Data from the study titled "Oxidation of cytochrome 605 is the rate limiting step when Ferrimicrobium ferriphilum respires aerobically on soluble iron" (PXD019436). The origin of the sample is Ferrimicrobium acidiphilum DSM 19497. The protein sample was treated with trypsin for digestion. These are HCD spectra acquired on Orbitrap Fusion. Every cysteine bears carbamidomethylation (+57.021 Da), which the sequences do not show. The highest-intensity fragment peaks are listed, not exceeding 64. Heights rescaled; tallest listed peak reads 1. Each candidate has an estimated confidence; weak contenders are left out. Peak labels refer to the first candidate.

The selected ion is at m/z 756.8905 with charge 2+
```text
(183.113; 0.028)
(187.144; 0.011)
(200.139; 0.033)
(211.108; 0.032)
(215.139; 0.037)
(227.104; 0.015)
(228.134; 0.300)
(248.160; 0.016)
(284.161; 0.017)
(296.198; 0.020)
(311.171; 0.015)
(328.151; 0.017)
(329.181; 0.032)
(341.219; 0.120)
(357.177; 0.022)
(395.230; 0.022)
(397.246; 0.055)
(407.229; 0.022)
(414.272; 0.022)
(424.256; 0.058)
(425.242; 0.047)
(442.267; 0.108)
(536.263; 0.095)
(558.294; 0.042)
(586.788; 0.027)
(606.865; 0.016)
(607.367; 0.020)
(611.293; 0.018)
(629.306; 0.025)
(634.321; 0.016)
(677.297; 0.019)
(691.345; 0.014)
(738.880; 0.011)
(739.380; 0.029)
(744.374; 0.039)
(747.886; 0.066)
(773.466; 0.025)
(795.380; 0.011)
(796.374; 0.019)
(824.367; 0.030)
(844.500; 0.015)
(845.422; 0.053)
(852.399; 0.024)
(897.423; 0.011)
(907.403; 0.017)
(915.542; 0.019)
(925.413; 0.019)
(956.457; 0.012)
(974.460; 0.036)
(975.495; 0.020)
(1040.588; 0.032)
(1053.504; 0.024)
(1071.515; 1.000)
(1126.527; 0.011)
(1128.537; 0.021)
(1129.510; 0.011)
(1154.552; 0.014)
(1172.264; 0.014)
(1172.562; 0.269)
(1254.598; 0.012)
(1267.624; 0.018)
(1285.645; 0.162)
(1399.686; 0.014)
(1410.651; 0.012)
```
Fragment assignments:
248.160: y2 +TK
395.230: y3 +F
558.294: y4 +Y
744.374: y5 +W
845.422: y6 +T
974.460: y7 +E
1071.515: y8 +P
536.263: y8^2
1172.562: y9 +T
586.788: y9^2
1285.645: y10 +L
1399.686: y11 +N
228.134: b2 +LN
341.219: b3 +L
442.267: b4 +T
956.457: y7-H2O
1053.504: y8-H2O
1154.552: y9-H2O
1267.624: y10-H2O
634.321: y10-H2O^2
691.345: y11-H2O^2
211.108: b2-NH3
424.256: b4-H2O
425.242: b4-NH3
200.139: a2
414.272: a4
747.886: p-H2O^2
187.144: internal-LT-CO
215.139: internal-LT
227.104: internal-PE
311.171: internal-NLT-H2O
328.151: internal-TPE
329.181: internal-NLT
677.297: internal-PETWY
824.367: internal-PETWYF
What it could be:
- LNLTPETWYFTK 99%
Formula: C73H105N15O20; Backbone bonds with an ion: 10 of 11; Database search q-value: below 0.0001; Protein match: Periplasmic oligopeptide-binding protein (oppA, A0A0D8FXN5); Protein's organism: Ferrimicrobium acidiphilum; Order not fixed by the main ion series: T11-K12